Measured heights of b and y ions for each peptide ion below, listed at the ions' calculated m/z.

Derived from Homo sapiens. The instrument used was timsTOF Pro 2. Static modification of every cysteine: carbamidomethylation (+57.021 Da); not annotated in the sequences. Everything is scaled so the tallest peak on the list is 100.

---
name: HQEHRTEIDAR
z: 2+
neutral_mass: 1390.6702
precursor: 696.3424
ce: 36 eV
mz_values: [246.156, 266.125, 361.183, 704.357, 1146.529]
intensity_values: [78, 54, 100, 54, 32]
ann: ["y2+", "b2+", "y3+", "y6+", "b9+"]

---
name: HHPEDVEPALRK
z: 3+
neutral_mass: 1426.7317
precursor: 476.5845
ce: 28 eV
mz_values: [275.125, 292.698, 303.214, 308.627, 416.298, 487.335, 501.220, 577.314, 584.388, 616.247, 641.320, 713.430, 715.316, 844.358, 927.526, 1056.568]
intensity_values: [20, 29, 29, 29, 19, 34, 17, 21, 100, 42, 11, 20, 12, 19, 13, 15]
ann: ["b2+", "y5++", "y2+", "b5++", "y3+", "y4+", "b4+", "y10++", "y5+", "b5+", "b11++", "y6+", "b6+", "b7+", "y8+", "y9+"]

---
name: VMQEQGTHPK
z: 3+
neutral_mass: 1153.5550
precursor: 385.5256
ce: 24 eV
mz_values: [191.116, 231.116, 244.166, 359.175, 381.224, 482.272, 488.217, 539.294, 667.352, 796.395, 924.453]
intensity_values: [74, 23, 60, 43, 63, 20, 17, 100, 22, 17, 6]
ann: ["y3++", "b2+", "y2+", "b3+", "y3+", "y4+", "b4+", "y5+", "y6+", "y7+", "y8+"]

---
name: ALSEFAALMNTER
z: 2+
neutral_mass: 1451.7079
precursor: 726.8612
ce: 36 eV
mz_values: [272.160, 401.203, 405.209, 519.252, 548.271, 619.309, 650.293, 690.346, 763.377, 803.430, 834.414, 905.451, 1052.519, 1181.562, 1268.594]
intensity_values: [10, 11, 26, 27, 60, 22, 100, 25, 88, 19, 27, 61, 78, 14, 11]
ann: ["b3+", "b4+", "y3+", "y4+", "b5+", "b6+", "y5+", "b7+", "y6+", "b8+", "y7+", "y8+", "y9+", "y10+", "y11+"]